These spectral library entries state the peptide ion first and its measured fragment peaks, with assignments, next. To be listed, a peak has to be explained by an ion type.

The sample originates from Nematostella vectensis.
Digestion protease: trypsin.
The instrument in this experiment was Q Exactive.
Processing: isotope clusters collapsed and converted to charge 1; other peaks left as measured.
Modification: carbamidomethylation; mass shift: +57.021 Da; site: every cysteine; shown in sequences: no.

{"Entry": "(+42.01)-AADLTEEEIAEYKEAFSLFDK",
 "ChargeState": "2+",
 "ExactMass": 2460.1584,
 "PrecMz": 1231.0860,
 "mz_array": [2461.173,1447.712,300.119,413.203,514.252,625.281,496.240,1247.635,1560.784,1689.823,772.334,1014.467,2162.049,409.209,609.325,901.379,827.431,385.208,1376.682,1084.556,2048.975,756.397,262.140,956.479,522.289,489.183,643.296,1819.878,1947.914,1024.991,187.071,1358.656,1818.861,1222.086,185.092,1174.558,231.098,215.138,1672.828,259.092,2315.066,1072.524,213.087,1634.748,360.141,938.476,883.379],
 "intensity_array": [100,35,23,22,21,21,19,14,13,12,12,11,10,10,9,9,9,8,8,8,8,7,7,7,5,5,5,4,4,4,4,4,4,3,3,3,2,2,1,1,1,1,1,1,1,1,1],
 "annotation": ["precursor","y12","b3","b4","b5","b6-H2O","b5-H2O","y10","y13","y14","b7","b9","y18","y3","y5","b8","y7","a4","y11","y9","y17","y6","y2","y8","y4","internal TEEE","b6","y15 13C","y16","y17^2","internal AD","y11-H2O","y15","precursor-H2O^2","b2","y20^2","internal TE","internal LT","y14-NH3","internal EE","b20","y18-H2O^2","internal TE-H2O","b14","internal TEE","y8-H2O","b8-H2O"]}
Reliability: very strong, 99%